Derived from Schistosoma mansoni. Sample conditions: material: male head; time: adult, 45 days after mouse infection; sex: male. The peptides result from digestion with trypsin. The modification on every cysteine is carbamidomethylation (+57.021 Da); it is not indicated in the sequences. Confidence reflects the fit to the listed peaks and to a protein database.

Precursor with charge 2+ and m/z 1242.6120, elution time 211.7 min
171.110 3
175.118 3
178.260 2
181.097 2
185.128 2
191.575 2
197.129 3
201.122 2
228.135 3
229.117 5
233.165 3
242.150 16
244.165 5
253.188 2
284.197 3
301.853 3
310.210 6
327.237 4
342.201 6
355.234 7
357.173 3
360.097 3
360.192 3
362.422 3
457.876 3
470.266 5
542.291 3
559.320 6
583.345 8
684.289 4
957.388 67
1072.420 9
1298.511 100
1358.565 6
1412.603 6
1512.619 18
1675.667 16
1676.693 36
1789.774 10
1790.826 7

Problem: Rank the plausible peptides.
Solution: {"GLAILDLLYTIPEDSGEYWCR": 0.99}

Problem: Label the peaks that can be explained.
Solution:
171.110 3 b2+
175.118 3 y1+
178.260 2 ?
181.097 2 ?
185.128 2 internal LA
191.575 2 ?
197.129 3 ?
201.122 2 internal LD-CO
228.135 3 ?
229.117 5 internal LD
233.165 3 ?
242.150 16 b3+
244.165 5 ?
253.188 2 ?
284.197 3 ?
301.853 3 ?
310.210 6 ?
327.237 4 a4+
342.201 6 internal ILD
355.234 7 b4+
357.173 3 ?
360.097 3 ?
360.192 3 ?
362.422 3 ?
457.876 3 ?
470.266 5 ?
542.291 3 ?
559.320 6 ?
583.345 8 b6+
684.289 4 y4+
957.388 67 y7+
1072.420 9 y8+
1298.511 100 y10+
1358.565 6 ?
1412.603 6 ?
1512.619 18 y12+
1675.667 16 ?
1676.693 36 ?
1789.774 10 ?
1790.826 7 ?

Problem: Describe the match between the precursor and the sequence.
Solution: With a calculated m/z of 1242.6094, the error comes to +2.1 ppm.

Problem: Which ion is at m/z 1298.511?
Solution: mz=1298.511; ion=y10+; description=the last 10 residues (PEDSGEYWCR), charge 1+

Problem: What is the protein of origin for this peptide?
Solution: Putative titin (G4V6G9), residues 486 to 506.